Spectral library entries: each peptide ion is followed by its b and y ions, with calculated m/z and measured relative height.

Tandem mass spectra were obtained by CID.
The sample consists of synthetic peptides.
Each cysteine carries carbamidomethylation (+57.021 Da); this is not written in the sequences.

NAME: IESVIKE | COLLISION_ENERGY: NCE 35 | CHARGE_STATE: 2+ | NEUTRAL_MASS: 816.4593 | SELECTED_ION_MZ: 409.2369
(148.060 80) y1
(243.134 509) b2
(276.155 70) y2
(330.166 130) b3
(335.710 30) b6++
(352.695 60) y6++
(389.239 70) y3
(429.234 30) b4
(488.308 50) y4
(542.318 90) b5
(575.340 999) y5
(670.413 100) b6
(704.383 90) y6
END

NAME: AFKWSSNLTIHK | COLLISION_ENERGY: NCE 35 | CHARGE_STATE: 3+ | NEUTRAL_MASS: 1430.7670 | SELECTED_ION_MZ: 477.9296
(147.113 30) y1
(219.113 160) b2
(249.655 40) y4++
(267.147 10) b4++
(284.172 60) y2
(306.197 30) y5++
(310.663 20) b5++
(347.208 30) b3
(354.179 30) b6++
(363.219 90) y6++
(397.256 120) y3
(406.735 60) y7++
(411.201 70) b7++
(450.251 100) y8++
(467.743 60) b8++
(498.303 420) y4
(518.267 50) b9++
(533.287 40) b4
(543.291 340) y9++
(574.809 20) b10++
(607.338 999) y10++
(611.388 150) y5
(620.319 50) b5
(643.338 180) b11++
(680.872 180) y11++
(707.351 50) b6
(725.430 70) y6
(812.462 20) y7
(821.394 90) b7
(899.495 20) y8
(1085.574 20) y9
END

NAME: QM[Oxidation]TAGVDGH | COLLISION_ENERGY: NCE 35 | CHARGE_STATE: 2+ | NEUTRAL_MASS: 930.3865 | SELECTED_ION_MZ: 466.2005
(156.077 30) y1
(213.098 110) y2
(276.101 50) b2
(328.125 480) y3
(328.654 100) y7++
(377.149 20) b3
(402.171 20) y8++
(427.194 120) y4
(448.186 480) b4
(484.215 999) y5
(505.208 30) b5
(555.252 170) y6
(656.300 290) y7
(719.303 40) b7
END

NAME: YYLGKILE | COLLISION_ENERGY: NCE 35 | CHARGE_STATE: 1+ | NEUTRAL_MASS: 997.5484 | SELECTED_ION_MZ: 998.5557
(327.134 70) b2
(440.218 80) b3
(497.239 60) b4
(502.324 30) y4
(559.345 70) y5
(625.334 240) b5
(672.429 130) y6
(738.419 999) b6
(835.492 20) y7
(851.503 909) b7
END

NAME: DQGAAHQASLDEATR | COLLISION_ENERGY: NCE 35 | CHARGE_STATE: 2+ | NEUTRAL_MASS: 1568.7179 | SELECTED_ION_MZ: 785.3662
(244.093 19) b2
(276.167 58) y2
(301.114 58) b3
(347.204 154) y3
(354.657 58) b7++
(372.151 38) b4
(443.188 58) b5
(476.246 634) y4
(547.747 38) b11++
(564.276 557) y10++
(580.247 327) b6
(591.273 250) y5
(599.794 154) y11++
(635.313 154) y12++
(663.823 730) y13++
(698.310 38) b14++
(704.357 173) y6
(708.306 403) b7
(727.853 730) y14++
(779.343 96) b8
(791.389 288) y7
(862.427 999) y8
(866.375 96) b9
(979.459 115) b10
(990.485 788) y9
(1094.486 538) b11
(1127.544 749) y10
(1198.581 307) y11
(1223.529 173) b12
(1269.618 19) y12
(1294.566 77) b13
(1326.640 135) y13
(1395.614 58) b14
END